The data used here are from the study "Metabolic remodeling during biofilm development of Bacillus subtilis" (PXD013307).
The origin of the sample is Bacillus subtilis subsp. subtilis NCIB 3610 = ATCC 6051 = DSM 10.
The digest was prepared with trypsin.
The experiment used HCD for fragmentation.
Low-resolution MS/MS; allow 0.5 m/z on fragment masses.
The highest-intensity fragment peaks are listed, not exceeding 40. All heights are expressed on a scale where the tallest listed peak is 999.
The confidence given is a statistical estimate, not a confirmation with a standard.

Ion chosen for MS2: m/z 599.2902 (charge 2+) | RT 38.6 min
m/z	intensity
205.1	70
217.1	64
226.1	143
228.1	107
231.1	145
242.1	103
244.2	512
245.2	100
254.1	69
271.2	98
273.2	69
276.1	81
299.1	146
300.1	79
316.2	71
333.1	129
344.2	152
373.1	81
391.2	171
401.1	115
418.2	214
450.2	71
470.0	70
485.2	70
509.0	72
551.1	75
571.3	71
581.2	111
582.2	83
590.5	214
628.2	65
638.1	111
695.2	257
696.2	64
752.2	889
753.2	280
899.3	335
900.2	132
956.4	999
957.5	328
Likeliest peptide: AGIGFGGSC(cam)FPK (very high)
PTMs: carbamidomethylation on C9; Mass error: +0.8 ppm; Explained intensity: 75%; Backbone bonds with an ion: 8 of 11; Species: Bacillus subtilis; Order not fixed by the main ion series: A1-I3, P11-K12
Matched peaks:
- y2-H2O, 226.1
- b3, 242.1
- y2, 244.2
- a4, 271.2
- b4, 299.1
- y3-H2O, 373.1
- y3, 391.2
- a5, 418.2
- y8++, 450.2
- b6-H2O, 485.2
- y4, 551.1
- p-H2O++, 590.5
- y5, 638.1
- y6, 695.2
- y6 M+1, 696.2
- y7, 752.2
- y7 M+1, 753.2
- y8, 899.3
- y8 M+1, 900.2
- y9, 956.4
- y9 M+1, 957.5